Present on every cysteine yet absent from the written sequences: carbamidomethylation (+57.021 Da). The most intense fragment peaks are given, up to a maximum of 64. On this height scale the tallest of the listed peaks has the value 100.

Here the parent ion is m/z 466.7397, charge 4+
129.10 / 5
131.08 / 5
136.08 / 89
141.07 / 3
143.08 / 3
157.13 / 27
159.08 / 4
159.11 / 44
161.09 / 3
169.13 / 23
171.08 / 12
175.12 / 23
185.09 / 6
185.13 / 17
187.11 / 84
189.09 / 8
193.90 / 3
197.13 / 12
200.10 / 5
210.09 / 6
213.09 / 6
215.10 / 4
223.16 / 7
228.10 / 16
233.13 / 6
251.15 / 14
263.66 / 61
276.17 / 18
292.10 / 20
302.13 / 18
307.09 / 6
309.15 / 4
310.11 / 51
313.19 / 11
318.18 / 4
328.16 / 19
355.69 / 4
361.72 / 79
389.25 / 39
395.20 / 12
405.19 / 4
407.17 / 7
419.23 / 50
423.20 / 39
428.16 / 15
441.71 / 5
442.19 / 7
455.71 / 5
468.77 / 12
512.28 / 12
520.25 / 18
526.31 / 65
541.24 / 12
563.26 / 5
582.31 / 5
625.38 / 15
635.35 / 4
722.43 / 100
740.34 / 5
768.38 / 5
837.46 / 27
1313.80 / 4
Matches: {"GDHLPYGTSVDPVHITR": "99%"}
Mods: none
Precursor error: +1.2 ppm
Bonds covered: 13 of 16
Observed mass: 1862.930 Da
Residues whose order the peaks leave open: G1-H3, Y6-G7
Ions assigned: 131.08 = internal GT-CO, 136.08 = imm Y, 141.07 = internal GT-H2O, 159.08 = internal GT, 159.11 = internal SV-CO, 161.09 = internal TS-CO, 169.13 = internal PV-CO, 171.08 = internal TS-H2O, 175.12 = y1, 185.09 = internal DP-CO, 187.11 = internal SV, 189.09 = internal TS, 197.13 = internal PV, 213.09 = internal DP, 215.10 = internal VD, 223.16 = internal HL-CO, 251.15 = internal HL, 263.66 = y4²⁺, 276.17 = y2, 292.10 = b3-H2O, 302.13 = internal SVD, 310.11 = b3, 313.19 = y5²⁺, 361.72 = y6²⁺, 389.25 = y3, 395.20 = a4, 405.19 = b4-H2O, 419.23 = y7²⁺, 423.20 = b4, 455.71 = b9-H2O²⁺, 468.77 = y8²⁺, 512.28 = y9²⁺, 520.25 = b5, 526.31 = y4, 582.31 = y11-H2O²⁺, 625.38 = y5, 722.43 = y6, 740.34 = b7, 837.46 = y7

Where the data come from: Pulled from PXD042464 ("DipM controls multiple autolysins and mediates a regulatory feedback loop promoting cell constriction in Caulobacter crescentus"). Biological source: Caulobacter vibrioides. Experimental condition: strain: NA1000 derivative; material: cells; extract: anti-FLAG co-immunoprecipitation after formaldehyde crosslinking. The peptides come from proteins digested with trypsin. Fragment spectra were generated by HCD and measured on Q Exactive Plus.